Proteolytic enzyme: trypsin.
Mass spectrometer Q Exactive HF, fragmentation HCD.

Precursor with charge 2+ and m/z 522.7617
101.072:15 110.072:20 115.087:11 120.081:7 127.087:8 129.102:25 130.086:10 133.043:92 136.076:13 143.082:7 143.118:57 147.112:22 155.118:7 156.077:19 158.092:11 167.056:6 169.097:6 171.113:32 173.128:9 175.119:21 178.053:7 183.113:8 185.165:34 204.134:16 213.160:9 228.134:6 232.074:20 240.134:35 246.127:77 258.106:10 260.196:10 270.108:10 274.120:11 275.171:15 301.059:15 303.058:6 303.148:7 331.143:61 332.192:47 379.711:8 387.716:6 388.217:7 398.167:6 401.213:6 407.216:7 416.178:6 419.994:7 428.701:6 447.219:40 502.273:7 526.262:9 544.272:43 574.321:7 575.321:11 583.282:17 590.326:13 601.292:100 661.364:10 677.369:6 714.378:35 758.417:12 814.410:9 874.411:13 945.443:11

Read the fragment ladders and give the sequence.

The precursor m/z of 522.7617 at charge 2+ translates to a neutral mass of 1043.509 Da.

The y series goes from the C-terminus, and its starting value is water plus a proton (19.018):
y1 147.112: +128.094 = K
y2 204.134: +57.022 = G
y3 275.171: +71.037 = A
y4 332.192: +57.021 = G
y5 447.219: +115.027 = maybe D
y6 544.272: +97.053 = P
y7 601.292: +57.020 = G
y8 714.378: +113.086 = L/I
y9 874.411: +160.033 = C(+57.02)
y10 945.443: +71.032 = A
From the last y ion to the whole peptide (MH+): 99.07 = V

The b ions, taken from the N-terminus, build up from a proton (1.007):
b2 171.113: +170.106 = maybe A + V, or G + L/I; order not shown
b3 331.143: +160.030 = C(+57.02)

From these steps alone: VAC[Carbamidomethyl]LGP<115.027>GAGK. Mass does not tell L from I, so L stands for either.

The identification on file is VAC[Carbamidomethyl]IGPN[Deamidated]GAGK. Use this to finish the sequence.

N[Deamidated] accounts for the 115.027 gap (calc. 115.027).
The peptide's calculated mass is 1043.507 Da.

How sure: 99%
Ions assigned: {"129.102": "y1-H2O", "130.086": "y1-NH3", "133.043": "immonium C(cam)", "143.118": "a2", "147.112": "y1", "171.113": "b2", "204.134": "y2", "232.074": "internal-AC[Carbamidomethyl]", "246.127": "internal-C[Carbamidomethyl]I-CO", "270.108": "internal-GPN[Deamidated]", "274.120": "internal-C[Carbamidomethyl]I", "275.171": "y3", "303.148": "a3", "331.143": "b3", "332.192": "y4", "398.167": "internal-PN[Deamidated]GAG", "447.219": "y5", "544.272": "y6", "601.292": "y7", "714.378": "y8", "874.411": "y9", "945.443": "y10"}